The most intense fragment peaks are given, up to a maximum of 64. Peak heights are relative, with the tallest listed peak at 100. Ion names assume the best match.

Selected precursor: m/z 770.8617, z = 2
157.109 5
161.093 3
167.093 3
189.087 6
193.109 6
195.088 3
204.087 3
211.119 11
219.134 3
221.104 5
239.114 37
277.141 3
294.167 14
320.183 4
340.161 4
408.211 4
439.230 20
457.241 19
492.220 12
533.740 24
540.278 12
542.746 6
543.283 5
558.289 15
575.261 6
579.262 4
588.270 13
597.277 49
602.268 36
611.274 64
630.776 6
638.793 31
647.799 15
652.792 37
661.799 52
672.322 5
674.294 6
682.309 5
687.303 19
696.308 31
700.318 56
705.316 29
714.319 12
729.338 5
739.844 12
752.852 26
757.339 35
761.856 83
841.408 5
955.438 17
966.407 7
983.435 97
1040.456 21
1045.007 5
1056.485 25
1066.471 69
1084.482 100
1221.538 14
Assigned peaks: [(219.134, "y2 +SL"), (320.183, "y3 +T"), (457.241, "y4 +H"), (558.289, "y5 +T"), (841.408, "y8 +GPE"), (294.167, "b2 +RH"), (408.211, "b3 +N"), (700.318, "b5 +YE"), (757.339, "b6 +G"), (983.435, "b8 +PE"), (492.220, "b8^2"), (1084.482, "b9 +T"), (542.746, "b9^2"), (1221.538, "b10 +H"), (611.274, "b10^2"), (661.799, "b11^2 +T"), (705.316, "b12^2 +S"), (439.230, "y4-18"), (540.278, "y5-18"), (277.141, "b2-17"), (682.309, "b5-18"), (966.407, "b8-17"), (1066.471, "b9-18"), (533.740, "b9-18^2"), (602.268, "b10-18^2"), (652.792, "b11-18^2"), (696.308, "b12-18^2"), (672.322, "a5"), (955.438, "a8"), (1056.485, "a9"), (761.856, "prec-18^2"), (161.093, "internal TS-28"), (189.087, "internal TS"), (211.119, "internal TH-28"), (221.104, "internal TH-18"), (239.114, "internal TH"), (340.161, "internal THT")]
Candidate peptides:
#1 RHNYEGPETHTSL	0.99
Calculated monoisotopic mass: 1539.7066 Da
Intensity explained: 79%
Bonds covered: 9 of 12
Order taken from the database: R1-H2, Y4-E5, P7-E8

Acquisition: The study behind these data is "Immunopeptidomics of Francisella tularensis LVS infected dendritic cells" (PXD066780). Was there a digestion step? No, the peptides were measured without protease treatment. Instrument used: Q Exactive.